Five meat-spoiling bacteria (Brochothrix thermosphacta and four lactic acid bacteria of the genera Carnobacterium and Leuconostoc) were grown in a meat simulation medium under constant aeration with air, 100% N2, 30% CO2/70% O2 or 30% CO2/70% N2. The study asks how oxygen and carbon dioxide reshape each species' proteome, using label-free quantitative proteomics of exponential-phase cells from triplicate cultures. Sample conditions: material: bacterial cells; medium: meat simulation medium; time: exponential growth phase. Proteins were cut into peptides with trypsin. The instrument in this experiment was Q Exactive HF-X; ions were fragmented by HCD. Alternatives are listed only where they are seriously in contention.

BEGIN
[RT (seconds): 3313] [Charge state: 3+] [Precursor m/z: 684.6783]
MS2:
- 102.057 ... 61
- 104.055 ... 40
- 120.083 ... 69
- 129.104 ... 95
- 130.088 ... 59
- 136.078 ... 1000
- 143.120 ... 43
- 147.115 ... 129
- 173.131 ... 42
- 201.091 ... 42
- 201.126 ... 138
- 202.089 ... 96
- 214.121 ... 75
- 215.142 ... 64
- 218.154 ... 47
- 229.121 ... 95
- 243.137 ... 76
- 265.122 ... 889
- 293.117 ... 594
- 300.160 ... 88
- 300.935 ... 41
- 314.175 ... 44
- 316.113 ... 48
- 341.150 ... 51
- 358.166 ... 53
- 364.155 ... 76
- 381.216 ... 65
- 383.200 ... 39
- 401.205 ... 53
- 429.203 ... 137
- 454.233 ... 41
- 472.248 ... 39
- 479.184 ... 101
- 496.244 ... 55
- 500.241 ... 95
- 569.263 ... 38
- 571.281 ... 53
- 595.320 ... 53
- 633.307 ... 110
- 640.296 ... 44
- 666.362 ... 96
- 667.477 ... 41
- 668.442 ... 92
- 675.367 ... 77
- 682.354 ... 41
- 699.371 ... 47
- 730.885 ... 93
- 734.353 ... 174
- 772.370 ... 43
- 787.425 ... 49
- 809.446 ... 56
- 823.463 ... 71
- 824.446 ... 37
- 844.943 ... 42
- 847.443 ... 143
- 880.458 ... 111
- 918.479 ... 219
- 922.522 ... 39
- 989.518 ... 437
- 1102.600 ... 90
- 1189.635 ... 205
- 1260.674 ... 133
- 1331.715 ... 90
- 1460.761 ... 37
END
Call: YEADIEAASIAALTHDYAK
Assignment confidence: confident, 99%
Alternative assignments: none found
Theoretical neutral mass: 2050.9848 Da | Mass error: +13.8 ppm | Matched intensity: 80% | Cleavages seen: 17 of 18 | Neutral mass: 2051.013 Da
Peaks accounted for: {"y1": 147.12, "y2": 218.15, "y3": 381.22, "y4": 496.24, "y5": 633.31, "y6": 734.35, "y7": 847.44, "y8": 918.48, "y9": 989.52, "y10": 1102.60, "y11": 1189.64, "y11++": 595.32, "y12": 1260.67, "y13": 1331.72, "y13++": 666.36, "y14": 1460.76, "y14++": 730.89, "y15++": 787.43, "y16++": 844.94, "y17++": 880.46, "b2": 293.12, "b3": 364.16, "b4": 479.18, "y1-H2O": 129.10, "y1-NH3": 130.09, "y2-NH3": 201.13, "a2": 265.12, "EA internal": 201.09, "LT internal": 215.14, "DI internal": 229.12, "IE internal": 243.14, "ADI internal": 300.16, "IEA internal": 314.18, "DIE internal": 358.17, "EADI internal": 429.20, "immonium E": 102.06, "immonium Y": 136.08}